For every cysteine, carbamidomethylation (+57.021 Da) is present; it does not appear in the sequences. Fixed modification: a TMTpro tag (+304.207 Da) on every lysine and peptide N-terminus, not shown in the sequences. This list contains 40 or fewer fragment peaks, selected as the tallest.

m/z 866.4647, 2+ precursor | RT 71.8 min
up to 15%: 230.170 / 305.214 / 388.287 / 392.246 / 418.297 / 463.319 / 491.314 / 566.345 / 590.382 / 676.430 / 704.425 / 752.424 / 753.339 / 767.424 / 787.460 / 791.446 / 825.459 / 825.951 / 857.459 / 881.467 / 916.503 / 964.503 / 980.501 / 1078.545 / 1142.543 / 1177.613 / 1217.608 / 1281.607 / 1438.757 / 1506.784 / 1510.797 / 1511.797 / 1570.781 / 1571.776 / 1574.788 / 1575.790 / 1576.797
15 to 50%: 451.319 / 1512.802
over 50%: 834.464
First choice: SVVNM[Oxidation]EWDK [0.99]
Modified residues: oxidation on M5; Elemental formula: C64[13C]14H124N14[15N]4O23S; Error: -0.6 ppm; Share of listed intensity explained: 67%; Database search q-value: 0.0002; Protein's organism: Homo sapiens; Neutral mass: 1730.915 Da
Matched peaks:
- p-CH4SO²⁺, 834.46
- y1, 451.32
- b3, 590.38
- b1, 392.25
- b2, 491.31
- b8-CH4SO, 1217.61
- y3, 752.42
- y6-CH4SO, 1078.55
- b4, 704.43
- y2, 566.35
- b6-CH4SO, 916.50
- whole tag, 305.21
- y4, 881.47
- b8, 1281.61
- y5-CH4SO, 964.50
- p-H2O²⁺, 857.46
- y7-CH4SO, 1177.61
- a2, 463.32
- b5-CH4SO, 787.46
- y6, 1142.54
- b6, 980.50
- a4, 676.43

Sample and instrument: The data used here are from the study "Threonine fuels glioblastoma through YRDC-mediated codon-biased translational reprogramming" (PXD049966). The specimen is from Homo sapiens. Cell pellets lysed in NP-40 buffer with protease and phosphatase inhibitors; 50 µg protein trypsin-digested, TMTpro labelled, fractionated, and analysed on an Orbitrap Fusion Lumos with MS2 acquisition. Sample conditions: strain: GSC456; material: glioblastoma stem cells; health: glioblastoma; fraction: 04. Proteolytic enzyme: trypsin. Instrument = Orbitrap Fusion Lumos; fragmentation = HCD.